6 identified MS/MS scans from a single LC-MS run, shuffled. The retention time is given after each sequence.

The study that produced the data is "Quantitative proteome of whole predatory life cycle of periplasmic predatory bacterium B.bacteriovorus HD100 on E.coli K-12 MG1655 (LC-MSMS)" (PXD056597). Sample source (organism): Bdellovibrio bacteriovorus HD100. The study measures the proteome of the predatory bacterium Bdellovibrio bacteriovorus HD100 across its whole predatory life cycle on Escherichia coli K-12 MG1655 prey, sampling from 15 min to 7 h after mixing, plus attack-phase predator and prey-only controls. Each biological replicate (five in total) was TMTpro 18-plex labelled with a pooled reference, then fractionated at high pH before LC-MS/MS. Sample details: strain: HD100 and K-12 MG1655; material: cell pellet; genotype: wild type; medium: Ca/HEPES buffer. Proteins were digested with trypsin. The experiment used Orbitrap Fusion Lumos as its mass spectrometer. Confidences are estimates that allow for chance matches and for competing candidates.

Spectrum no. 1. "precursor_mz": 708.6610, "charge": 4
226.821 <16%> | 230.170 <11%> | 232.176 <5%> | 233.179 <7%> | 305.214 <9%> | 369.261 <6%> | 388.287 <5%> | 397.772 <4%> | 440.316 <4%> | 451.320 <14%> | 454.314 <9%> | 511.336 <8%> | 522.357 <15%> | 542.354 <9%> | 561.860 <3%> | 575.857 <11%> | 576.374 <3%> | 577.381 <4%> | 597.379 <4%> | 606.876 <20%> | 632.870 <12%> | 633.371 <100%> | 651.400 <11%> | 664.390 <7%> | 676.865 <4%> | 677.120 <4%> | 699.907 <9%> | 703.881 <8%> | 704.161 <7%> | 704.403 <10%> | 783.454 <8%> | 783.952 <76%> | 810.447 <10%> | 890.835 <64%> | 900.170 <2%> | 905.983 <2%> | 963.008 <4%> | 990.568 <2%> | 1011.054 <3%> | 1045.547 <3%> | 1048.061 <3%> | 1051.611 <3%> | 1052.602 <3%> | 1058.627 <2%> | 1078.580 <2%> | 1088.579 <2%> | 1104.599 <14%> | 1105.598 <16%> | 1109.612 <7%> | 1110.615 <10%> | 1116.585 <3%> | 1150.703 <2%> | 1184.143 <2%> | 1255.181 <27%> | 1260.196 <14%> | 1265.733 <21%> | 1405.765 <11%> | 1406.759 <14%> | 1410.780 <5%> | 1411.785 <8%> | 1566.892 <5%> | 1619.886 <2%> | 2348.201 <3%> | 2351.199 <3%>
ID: [TMTpro]-K[TMTpro]GLNEDPAADEK[TMTpro]EAK[TMTpro]
Probability correct: 99%
Runners-up: none close
Identified fragments: 451.320 (y1); 522.357 (y2); 651.400 (y3); 542.354 (y4++); 606.876 (y5++); 664.390 (y6++); 699.907 (y7++); 1566.892 (y9); 783.952 (y9++); 905.983 (y11++); 963.008 (y12++); 1048.061 (y14++); 369.261 (b1++); 397.772 (b2++); 454.314 (b3++); 511.336 (b4++); 1150.703 (b5); 575.857 (b5++); 1265.733 (b6); 633.371 (b6++); 1619.886 (b10); 810.447 (b10++); 704.161 (p-H2O++++); 704.403 (p-NH3++++); 305.214 (cleaved tag)
RT: 49.1 min

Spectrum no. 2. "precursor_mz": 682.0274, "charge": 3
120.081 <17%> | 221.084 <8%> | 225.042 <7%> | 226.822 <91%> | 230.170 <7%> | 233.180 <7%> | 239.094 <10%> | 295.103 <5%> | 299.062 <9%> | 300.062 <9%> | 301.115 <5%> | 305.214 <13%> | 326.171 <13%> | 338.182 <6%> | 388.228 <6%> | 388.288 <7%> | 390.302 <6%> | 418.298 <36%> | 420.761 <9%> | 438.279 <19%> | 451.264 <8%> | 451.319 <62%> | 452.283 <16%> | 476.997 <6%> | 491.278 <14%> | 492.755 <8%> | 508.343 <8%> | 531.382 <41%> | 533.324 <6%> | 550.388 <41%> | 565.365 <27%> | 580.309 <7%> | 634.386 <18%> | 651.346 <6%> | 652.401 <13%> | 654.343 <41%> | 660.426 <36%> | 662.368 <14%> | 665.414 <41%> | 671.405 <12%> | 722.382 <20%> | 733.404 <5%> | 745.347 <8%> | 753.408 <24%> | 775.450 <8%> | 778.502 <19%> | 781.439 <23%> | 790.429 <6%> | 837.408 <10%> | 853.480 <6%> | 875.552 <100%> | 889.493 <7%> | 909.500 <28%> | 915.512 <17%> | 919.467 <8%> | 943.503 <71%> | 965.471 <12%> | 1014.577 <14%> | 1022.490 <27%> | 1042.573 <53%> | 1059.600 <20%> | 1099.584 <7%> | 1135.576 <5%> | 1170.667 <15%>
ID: [TMTpro]-FLSEQIGQDAAEIYR
Probability correct: 99%
Runners-up: none close
Identified fragments: 338.182 (y2); 451.264 (y3); 580.309 (y4); 651.346 (y5); 722.382 (y6); 837.408 (y7); 965.471 (y8); 1022.490 (y9); 1135.576 (y10); 452.283 (b1); 565.365 (b2); 652.401 (b3); 781.439 (b4); 909.500 (b5); 634.386 (b3-H2O); 301.115 (internal GQD); 120.081 (immonium F); 305.214 (cleaved tag)
RT: 81.3 min

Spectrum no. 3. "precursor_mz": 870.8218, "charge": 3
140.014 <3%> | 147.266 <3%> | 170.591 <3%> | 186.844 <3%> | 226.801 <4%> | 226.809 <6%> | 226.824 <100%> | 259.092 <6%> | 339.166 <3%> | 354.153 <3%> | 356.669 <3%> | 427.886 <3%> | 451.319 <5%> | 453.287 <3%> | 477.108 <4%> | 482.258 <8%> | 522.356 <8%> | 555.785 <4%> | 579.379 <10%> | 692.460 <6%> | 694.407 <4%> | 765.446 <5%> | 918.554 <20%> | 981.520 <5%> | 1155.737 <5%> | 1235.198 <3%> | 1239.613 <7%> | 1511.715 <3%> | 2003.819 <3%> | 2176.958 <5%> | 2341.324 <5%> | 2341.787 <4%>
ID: [TMTpro]-FLEASEEELLQVPEIGAK[TMTpro]
Probability correct: 99%
Runners-up: none close
Identified fragments: 451.319 (y1); 522.356 (y2); 579.379 (y3); 692.460 (y4); 918.554 (y6); 694.407 (b3); 765.446 (b4); 981.520 (b6); 1239.613 (b8)
RT: 90.2 min

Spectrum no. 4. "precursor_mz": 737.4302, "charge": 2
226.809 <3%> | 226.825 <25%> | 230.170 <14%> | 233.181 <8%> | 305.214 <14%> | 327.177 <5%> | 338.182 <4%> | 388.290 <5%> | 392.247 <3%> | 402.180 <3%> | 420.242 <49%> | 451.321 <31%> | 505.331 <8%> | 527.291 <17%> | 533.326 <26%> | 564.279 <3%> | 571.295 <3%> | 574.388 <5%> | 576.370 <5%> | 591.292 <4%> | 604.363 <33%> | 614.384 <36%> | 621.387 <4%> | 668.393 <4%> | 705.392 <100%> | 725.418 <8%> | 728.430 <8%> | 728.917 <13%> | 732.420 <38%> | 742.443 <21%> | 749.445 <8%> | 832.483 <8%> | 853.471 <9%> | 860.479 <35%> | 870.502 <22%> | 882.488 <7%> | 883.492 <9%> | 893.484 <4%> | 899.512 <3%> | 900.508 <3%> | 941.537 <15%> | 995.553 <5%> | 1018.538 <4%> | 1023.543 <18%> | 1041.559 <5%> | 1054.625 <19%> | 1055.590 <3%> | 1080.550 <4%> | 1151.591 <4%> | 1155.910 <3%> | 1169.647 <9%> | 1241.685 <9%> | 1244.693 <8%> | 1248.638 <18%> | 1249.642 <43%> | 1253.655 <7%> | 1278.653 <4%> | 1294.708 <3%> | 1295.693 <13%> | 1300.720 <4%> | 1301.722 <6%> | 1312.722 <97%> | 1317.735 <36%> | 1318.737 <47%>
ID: [TMTpro]-DLAQQYK[TMTpro]
Probability correct: 99%
Runners-up: none close
Identified fragments: 451.321 (y1); 614.384 (y2); 742.443 (y3); 870.502 (y4); 941.537 (y5); 1054.625 (y6); 420.242 (b1); 533.326 (b2); 604.363 (b3); 732.420 (b4); 860.479 (b5); 1023.543 (b6); 725.418 (y3-NH3); 853.471 (y4-NH3); 392.247 (a1); 505.331 (a2); 576.370 (a3); 832.483 (a5); 995.553 (a6); 728.430 (p-H2O++); 728.917 (p-NH3++); 305.214 (cleaved tag)
RT: 51.3 min

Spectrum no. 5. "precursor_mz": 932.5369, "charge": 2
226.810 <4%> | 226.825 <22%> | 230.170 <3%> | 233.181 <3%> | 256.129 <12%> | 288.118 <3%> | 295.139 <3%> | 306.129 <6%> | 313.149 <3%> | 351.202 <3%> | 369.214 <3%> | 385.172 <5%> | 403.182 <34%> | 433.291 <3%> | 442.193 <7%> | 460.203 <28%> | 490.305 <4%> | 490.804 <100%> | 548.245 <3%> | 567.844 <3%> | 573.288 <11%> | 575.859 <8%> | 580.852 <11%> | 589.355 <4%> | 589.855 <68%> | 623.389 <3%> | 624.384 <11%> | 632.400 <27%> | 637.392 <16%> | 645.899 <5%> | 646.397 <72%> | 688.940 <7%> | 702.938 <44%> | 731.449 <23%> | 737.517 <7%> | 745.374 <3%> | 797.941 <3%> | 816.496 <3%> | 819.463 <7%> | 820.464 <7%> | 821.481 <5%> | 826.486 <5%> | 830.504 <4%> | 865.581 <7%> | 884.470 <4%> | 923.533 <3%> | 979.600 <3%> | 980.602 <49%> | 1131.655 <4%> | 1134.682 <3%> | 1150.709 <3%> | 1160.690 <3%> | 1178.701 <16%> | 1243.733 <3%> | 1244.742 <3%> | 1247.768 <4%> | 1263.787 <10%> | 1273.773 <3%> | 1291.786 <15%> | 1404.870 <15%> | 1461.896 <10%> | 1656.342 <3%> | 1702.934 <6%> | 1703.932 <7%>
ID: [TMTpro]-K[TMTpro]QDPTILGPTGE
Probability correct: 99%
Runners-up: none close
Identified fragments: 306.129 (y3); 403.182 (y4); 460.203 (y5); 573.288 (y6); 884.470 (y9); 737.517 (b1); 865.581 (b2); 980.602 (b3); 1178.701 (b5); 1291.786 (b6); 646.397 (b6++); 1404.870 (b7); 702.938 (b7++); 1461.896 (b8); 731.449 (b8++); 830.504 (b10++); 288.118 (y3-H2O); 385.172 (y4-H2O); 442.193 (y5-H2O); 1160.690 (b5-H2O); 1273.773 (b6-H2O); 637.392 (b6-H2O++); 1150.709 (a5); 1263.787 (a6); 923.533 (p-H2O++); 256.129 (internal GPT); 313.149 (internal GPTG); 369.214 (internal LGPT)
RT: 58.7 min

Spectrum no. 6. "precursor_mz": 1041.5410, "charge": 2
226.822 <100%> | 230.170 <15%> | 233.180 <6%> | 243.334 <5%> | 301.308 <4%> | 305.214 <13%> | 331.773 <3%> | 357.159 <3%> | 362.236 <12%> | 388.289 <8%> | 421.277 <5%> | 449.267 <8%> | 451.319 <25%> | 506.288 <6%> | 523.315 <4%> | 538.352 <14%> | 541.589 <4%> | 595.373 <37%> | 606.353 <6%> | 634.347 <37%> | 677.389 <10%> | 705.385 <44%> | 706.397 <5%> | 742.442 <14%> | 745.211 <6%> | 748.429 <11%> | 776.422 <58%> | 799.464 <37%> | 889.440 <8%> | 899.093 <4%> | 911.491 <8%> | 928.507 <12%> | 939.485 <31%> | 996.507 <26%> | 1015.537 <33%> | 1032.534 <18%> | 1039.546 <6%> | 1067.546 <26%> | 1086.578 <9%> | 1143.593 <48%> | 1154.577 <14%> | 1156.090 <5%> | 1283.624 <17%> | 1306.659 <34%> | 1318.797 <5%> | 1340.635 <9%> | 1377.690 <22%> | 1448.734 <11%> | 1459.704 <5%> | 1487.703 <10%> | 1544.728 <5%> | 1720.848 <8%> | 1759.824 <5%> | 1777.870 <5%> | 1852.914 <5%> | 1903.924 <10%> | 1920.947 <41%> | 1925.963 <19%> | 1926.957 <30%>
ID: [TMTpro]-GSGQAAYGASEGFGSK[TMTpro]
Probability correct: 99%
Runners-up: none close
Identified fragments: 451.319 (y1); 538.352 (y2); 595.373 (y3); 742.442 (y4); 799.464 (y5); 928.507 (y6); 1015.537 (y7); 1086.578 (y8); 1143.593 (y9); 1306.659 (y10); 1377.690 (y11); 1448.734 (y12); 1720.848 (y15); 362.236 (b1); 449.267 (b2); 506.288 (b3); 634.347 (b4); 705.385 (b5); 776.422 (b6); 939.485 (b7); 996.507 (b8); 1067.546 (b9); 1154.577 (b10); 1283.624 (b11); 1340.635 (b12); 1487.703 (b13); 1544.728 (b14); 421.277 (a2); 606.353 (a4); 677.389 (a5); 748.429 (a6); 911.491 (a7); 1039.546 (a9); 1459.704 (a13); 1032.534 (p-H2O++); 305.214 (cleaved tag)
RT: 51.6 min